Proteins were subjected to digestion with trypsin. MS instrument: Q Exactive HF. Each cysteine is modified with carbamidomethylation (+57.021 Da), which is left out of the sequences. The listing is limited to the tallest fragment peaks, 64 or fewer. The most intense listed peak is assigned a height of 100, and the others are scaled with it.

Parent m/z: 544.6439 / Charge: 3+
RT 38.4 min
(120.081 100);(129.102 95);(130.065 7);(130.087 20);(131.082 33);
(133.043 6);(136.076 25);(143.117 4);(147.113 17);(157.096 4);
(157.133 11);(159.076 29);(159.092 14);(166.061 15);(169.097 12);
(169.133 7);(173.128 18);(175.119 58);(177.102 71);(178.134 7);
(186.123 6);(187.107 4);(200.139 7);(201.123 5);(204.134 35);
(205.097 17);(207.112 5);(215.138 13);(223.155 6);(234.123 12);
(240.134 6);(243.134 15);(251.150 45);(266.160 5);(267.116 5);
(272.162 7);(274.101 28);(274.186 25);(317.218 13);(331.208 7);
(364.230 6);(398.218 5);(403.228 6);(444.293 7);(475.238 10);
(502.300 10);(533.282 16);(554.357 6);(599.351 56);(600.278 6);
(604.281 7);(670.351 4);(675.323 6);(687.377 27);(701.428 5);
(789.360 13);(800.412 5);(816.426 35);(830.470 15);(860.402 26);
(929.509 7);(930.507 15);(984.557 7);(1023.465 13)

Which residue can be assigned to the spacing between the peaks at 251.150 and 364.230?
For a gap of 113.080, the match is leucine or isoleucine (L/I), with residue mass 113.084.

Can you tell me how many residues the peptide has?
Residues: 13.

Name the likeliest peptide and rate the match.
LHLHFWAKPVEVR (99%)

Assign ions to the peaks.
imm. F	120.081
imm. W	159.092
y(1)	175.119
a(2)	223.155
b(2)	251.150
y(2)	274.186
b(3)	364.230
internal-LHF	398.218
y(3)	403.228
y(4)	502.300
internal-FWAK	533.282
y(5)	599.351
b(6)-H2O	816.426
y(8)	984.557

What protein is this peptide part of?
ferredoxin--NADP(+) reductase (PWF71_13845, A0AAJ5SKX8, Microbacterium maritypicum), residues 269 to 281 (other genes whose proteins hold it: 2).

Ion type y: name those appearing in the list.
y1, y2, y3, y4, y5 and y8.

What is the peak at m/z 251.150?
What appears at m/z 251.150 is b(2), namely the first 2 residues (LH), charge 1+.

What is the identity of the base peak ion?
The peak at m/z 120.081 is assigned to imm. F, which represents the immonium ion of phenylalanine.